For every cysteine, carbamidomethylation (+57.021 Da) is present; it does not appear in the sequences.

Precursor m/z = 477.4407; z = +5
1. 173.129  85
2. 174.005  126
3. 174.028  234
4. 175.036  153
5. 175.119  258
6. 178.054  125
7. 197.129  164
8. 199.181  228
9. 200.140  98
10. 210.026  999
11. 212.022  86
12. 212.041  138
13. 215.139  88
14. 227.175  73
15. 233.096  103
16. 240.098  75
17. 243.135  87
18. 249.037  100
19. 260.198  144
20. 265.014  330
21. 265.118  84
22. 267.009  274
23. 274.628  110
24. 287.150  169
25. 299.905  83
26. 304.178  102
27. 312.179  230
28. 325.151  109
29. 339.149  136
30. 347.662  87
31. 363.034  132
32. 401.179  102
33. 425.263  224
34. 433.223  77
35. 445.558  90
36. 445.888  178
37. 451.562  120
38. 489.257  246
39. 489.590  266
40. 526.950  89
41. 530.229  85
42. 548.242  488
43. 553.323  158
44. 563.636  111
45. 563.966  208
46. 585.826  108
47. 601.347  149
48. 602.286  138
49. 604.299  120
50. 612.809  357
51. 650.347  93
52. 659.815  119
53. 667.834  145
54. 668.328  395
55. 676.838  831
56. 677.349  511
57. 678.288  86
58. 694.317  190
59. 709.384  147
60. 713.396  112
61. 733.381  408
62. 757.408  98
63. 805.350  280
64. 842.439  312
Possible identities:
- FREDEQLLQEREEQQLHR: very high
Intensity explained: 42%
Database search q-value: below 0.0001
From protein: Trichohyalin (TCHH, Q07283)
Protein positions: 1621-1638
Fragment matches:
175.119: y1+
312.179: y2+
425.263: y3+
553.323: y4+
612.809: y9++
676.838: y10++
451.562: y10+++
733.381: y11++
489.257: y11+++
526.950: y12+++
304.178: b2+
433.223: b3+
274.628: b4++
339.149: b5++
805.350: b6+
604.299: y9-NH3++
667.834: y10-H2O++
668.328: y10-NH3++
287.150: b2-NH3+
199.181: internal LL-CO
227.175: internal LL
401.179: internal RED
489.590: y11+++ isotope

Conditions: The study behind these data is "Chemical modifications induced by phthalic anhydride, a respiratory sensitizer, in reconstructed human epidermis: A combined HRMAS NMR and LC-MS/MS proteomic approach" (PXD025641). The material is from Homo sapiens. The study examines how the respiratory sensitizer phthalic anhydride chemically modifies proteins in a reconstructed human epidermis model. Epidermis samples topically exposed to 13C-labelled phthalic anhydride were analysed by shotgun proteomics to find haptenated residues, alongside a control sample. Sample conditions: material: reconstructed human epidermis. Peptides were generated by digestion with trypsin. Spectrometer: Q Exactive HF.